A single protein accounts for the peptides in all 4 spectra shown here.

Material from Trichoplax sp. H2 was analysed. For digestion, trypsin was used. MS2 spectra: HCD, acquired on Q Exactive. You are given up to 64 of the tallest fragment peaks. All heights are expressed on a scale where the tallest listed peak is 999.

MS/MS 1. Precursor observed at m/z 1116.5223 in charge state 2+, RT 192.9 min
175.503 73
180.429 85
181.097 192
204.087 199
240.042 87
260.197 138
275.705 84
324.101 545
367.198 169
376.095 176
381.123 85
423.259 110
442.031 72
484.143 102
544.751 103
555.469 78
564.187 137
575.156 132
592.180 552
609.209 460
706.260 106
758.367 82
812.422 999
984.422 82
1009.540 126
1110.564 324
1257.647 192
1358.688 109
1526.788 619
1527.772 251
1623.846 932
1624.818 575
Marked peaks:
m/z 260.197: y2
m/z 423.259: y3
m/z 1009.540: y9
m/z 1110.564: y10
m/z 1257.647: y11
m/z 1358.688: y12
m/z 1526.788: y14
m/z 1623.846: y15
m/z 812.422: y15^2
m/z 324.101: b2
m/z 381.123: b3
m/z 609.209: b5
m/z 706.260: b6
m/z 592.180: b5-NH3
m/z 367.198: PPAT internal
Interpretation: YC[+57.0215]GNNPPATFTSTGNNLYIK
Probability correct: 99%

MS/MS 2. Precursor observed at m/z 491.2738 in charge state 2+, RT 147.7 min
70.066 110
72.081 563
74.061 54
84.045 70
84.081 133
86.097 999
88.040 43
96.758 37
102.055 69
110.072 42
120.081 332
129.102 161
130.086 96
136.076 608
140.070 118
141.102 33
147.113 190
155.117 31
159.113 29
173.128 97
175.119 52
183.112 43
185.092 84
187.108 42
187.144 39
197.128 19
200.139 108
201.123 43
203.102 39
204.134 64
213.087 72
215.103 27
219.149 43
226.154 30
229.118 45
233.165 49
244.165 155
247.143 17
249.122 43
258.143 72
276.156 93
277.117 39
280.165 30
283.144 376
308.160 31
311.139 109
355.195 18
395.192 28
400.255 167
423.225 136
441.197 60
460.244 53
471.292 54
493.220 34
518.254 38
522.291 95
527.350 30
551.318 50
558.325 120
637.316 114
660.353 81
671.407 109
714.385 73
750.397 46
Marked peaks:
m/z 147.113: y1
m/z 204.134: y2
m/z 400.255: y4
m/z 471.292: y5
m/z 558.325: y6
m/z 671.407: y7
m/z 311.139: b2
m/z 129.102: y1-H2O
m/z 130.086: y1-NH3
m/z 187.108: y2-NH3
m/z 283.144: a2
m/z 173.128: IS-CO internal
m/z 183.112: IS-H2O internal
m/z 197.128: PV internal
m/z 201.123: IS internal
m/z 355.195: SAPV internal
m/z 70.066: imm. P
m/z 72.081: imm. V
m/z 84.081: imm. K-NH3
m/z 86.097: imm. L/I
m/z 120.081: imm. F
m/z 136.076: imm. Y
Interpretation: YFISAPVGK
Probability correct: 99%

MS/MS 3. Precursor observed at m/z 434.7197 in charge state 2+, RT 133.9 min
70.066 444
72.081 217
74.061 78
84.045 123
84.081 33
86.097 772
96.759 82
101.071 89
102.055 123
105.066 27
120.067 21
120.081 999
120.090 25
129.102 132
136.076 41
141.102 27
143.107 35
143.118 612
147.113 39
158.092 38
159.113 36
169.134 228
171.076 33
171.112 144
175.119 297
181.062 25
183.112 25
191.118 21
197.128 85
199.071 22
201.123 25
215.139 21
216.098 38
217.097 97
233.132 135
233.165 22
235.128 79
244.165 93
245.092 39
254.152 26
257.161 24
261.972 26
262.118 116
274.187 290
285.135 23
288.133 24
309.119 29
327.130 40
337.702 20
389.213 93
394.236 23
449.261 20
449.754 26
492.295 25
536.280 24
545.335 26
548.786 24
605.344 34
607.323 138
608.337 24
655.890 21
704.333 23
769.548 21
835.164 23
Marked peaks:
m/z 175.119: y1
m/z 274.187: y2
m/z 389.213: y3
m/z 536.280: y4
m/z 607.323: y5
m/z 262.118: b2
m/z 158.092: y1-NH3
m/z 257.161: y2-NH3
m/z 704.333: y6-NH3
m/z 245.092: b2-NH3
m/z 72.081: imm. V
m/z 120.081: imm. F
Interpretation: FNAFDVR
Probability correct: 99%

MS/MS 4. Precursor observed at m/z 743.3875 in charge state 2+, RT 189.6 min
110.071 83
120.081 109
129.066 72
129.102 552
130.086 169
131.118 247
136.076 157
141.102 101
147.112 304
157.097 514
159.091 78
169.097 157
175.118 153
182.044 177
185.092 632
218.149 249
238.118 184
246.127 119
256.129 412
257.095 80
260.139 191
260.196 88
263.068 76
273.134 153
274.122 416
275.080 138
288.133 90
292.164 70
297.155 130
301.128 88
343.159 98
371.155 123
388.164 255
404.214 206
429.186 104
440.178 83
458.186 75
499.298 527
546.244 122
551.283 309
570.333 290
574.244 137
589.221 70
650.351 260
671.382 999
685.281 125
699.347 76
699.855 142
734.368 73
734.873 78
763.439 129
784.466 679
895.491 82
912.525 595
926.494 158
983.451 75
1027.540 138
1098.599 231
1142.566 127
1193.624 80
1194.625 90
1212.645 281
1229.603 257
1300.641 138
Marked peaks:
m/z 175.118: y1
m/z 499.298: y5
m/z 570.333: y6
m/z 671.382: y7
m/z 784.466: y8
m/z 912.525: y9
m/z 1098.599: y10
m/z 1212.645: y11
m/z 274.122: b2
m/z 388.164: b3
m/z 574.244: b4
m/z 895.491: y9-NH3
m/z 1194.625: y11-H2O
m/z 685.281: b5-NH3
m/z 246.127: a2
m/z 546.244: a4
m/z 734.873: precursor-NH3^2
m/z 297.155: APAG internal
m/z 429.186: NWQ internal
m/z 589.221: C[+57.0215]NWQ internal
m/z 159.091: imm. W
Interpretation: LC[+57.0215]NWQITAPAGVR
Probability correct: 99%
Likely co-fragmented peptide: SPASDTYIVFGEAK/2 at m/z 742.87, with y1 147.112, b2 185.092, y2 218.149, b3 256.129, b4 343.159, y4 404.214, b5 458.186, y5 551.283, y6 650.351, y8 926.494, y9 1027.540, y10 1142.566, y11 1229.603, y12 1300.641

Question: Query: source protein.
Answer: Cubilin (TRIADDRAFT_53561, B3RPJ1, Trichoplax adhaerens).